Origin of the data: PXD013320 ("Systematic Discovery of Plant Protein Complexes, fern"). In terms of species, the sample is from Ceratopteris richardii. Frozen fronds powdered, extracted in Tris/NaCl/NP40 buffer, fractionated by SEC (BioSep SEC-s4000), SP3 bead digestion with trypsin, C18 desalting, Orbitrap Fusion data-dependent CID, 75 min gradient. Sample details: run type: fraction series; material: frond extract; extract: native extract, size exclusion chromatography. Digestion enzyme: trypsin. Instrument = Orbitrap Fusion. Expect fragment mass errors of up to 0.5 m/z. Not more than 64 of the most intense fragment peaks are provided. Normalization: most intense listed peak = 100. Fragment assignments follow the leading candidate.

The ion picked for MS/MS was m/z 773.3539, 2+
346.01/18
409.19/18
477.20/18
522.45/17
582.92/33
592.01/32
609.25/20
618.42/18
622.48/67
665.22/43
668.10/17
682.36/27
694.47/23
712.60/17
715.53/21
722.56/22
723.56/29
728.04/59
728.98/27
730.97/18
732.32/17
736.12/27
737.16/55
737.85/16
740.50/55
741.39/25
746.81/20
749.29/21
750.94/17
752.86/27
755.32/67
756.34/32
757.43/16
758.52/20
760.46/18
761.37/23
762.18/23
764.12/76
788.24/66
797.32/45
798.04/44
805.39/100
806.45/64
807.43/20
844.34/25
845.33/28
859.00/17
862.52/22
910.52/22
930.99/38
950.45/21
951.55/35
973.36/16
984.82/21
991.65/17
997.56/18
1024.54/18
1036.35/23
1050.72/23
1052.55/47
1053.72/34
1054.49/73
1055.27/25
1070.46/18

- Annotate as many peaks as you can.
  409.19 (y3 +AYR), 522.45 (y4 +L), 682.36 (y5 +C(+57.02)), 797.32 (y6 +D), 910.52 (y7 +L), 997.56 (y8 +S), 1054.49 (y9 +G), 592.01 (y10++ +Q), 749.29 (b7), 1024.54 (b9 +DC(+57.02)), 346.01 (b3-H2O), 732.32 (b7-NH3), 665.22 (y11++ or y5-NH3), 764.12 (precursor-H2O++)

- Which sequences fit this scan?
  DTFQGSLDC(+57.02)LAYR (secure)

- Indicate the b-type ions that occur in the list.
  b7 and b9.

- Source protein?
  Probable quinone oxidoreductase (KP509_16G055800, A0A8T2T4R8), residues 265 to 277.